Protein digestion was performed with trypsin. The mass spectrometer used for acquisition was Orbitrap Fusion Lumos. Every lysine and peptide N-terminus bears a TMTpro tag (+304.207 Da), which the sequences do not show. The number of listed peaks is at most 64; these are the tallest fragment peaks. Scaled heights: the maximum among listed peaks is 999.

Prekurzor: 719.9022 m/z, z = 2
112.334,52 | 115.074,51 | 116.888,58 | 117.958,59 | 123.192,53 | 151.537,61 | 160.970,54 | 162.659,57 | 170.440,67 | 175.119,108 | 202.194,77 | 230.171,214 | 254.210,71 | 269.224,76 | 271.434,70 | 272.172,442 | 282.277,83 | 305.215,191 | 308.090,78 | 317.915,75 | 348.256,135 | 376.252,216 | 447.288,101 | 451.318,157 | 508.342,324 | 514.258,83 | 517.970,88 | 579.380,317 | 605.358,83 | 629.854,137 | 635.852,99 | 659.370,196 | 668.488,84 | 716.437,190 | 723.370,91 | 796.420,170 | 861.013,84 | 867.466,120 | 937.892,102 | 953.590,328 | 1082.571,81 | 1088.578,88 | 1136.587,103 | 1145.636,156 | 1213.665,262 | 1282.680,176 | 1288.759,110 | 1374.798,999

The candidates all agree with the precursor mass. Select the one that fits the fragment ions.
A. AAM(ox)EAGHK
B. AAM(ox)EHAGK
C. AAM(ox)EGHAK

B

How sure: 99%
Identified fragments: 508.342: y2; 579.380: y3; 376.252: b1; 659.370: b4-CH4SO; 305.215: cleaved tag; 716.437: y4; 451.318: y1; 348.256: a1; 867.466: b6-CH4SO; 447.288: b2; 723.370: b4